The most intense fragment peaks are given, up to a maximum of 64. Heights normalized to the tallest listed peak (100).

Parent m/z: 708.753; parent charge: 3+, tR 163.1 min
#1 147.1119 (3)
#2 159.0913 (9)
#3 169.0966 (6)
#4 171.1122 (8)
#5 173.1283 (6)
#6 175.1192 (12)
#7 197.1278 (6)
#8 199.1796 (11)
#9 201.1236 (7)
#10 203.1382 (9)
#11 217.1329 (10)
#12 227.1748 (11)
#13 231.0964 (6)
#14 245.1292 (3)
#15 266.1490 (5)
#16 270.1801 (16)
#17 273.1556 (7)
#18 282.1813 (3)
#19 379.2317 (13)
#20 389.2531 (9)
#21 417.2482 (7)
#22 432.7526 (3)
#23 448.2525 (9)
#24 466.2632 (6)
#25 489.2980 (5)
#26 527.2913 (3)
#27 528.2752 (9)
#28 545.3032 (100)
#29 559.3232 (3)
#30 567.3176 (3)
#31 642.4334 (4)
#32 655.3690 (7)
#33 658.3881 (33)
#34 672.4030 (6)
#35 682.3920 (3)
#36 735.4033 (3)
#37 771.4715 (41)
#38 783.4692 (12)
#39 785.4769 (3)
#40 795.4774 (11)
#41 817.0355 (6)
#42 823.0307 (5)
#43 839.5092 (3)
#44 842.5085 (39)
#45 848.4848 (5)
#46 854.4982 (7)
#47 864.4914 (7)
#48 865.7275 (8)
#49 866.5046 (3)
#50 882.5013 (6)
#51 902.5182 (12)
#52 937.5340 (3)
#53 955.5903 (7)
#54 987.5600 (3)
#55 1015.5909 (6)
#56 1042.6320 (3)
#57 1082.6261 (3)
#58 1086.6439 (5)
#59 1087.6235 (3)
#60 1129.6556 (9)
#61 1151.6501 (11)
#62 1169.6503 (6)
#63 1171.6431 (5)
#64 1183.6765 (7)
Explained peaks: 169.10 -> int PA; 171.11 -> b2; 173.13 -> int IS-CO; 175.12 -> y1; 199.18 -> int LL-CO; 201.12 -> int IS; 217.13 -> int FP-CO; 227.17 -> int LL; 245.13 -> int FP; 266.15 -> int PPA; 270.18 -> b3; 273.16 -> y5++; 282.18 -> int PAI; 379.23 -> int PPAI; 389.25 -> a4; 417.25 -> b4; 448.25 -> y4; 466.26 -> int PPAIS; 527.29 -> y5-H2O; 528.28 -> y5-NH3; 545.30 -> y5; 658.39 -> y6; 682.39 -> b7; 771.47 -> y7; 795.48 -> b8; 842.51 -> y8; 854.50 -> y17++; 864.49 -> b9-H2O; 882.50 -> b9; 955.59 -> y9; 1042.63 -> y10; 1082.63 -> b11; 1129.66 -> y11; 1151.65 -> b12-H2O; 1169.65 -> b12
Proposed sequence: IGVFPPAISISSIALLPSSVR
Reliability: 0.99
Close rivals: none in contention
Share of listed intensity explained: 74%
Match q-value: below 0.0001
From protein: Cytoplasmic phosphatidylinositol transfer protein 1 (Pitpnc1, Q8K4R4)
Location: 249-269
Precursor neutral mass: 2123.237 Da

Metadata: This sample is of Mus musculus origin. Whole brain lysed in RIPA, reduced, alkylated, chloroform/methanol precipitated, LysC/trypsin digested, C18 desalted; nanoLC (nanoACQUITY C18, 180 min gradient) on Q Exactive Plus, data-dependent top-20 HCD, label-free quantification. Protease for the digest: trypsin. The instrument in this experiment was Q Exactive Plus; ions were fragmented by HCD.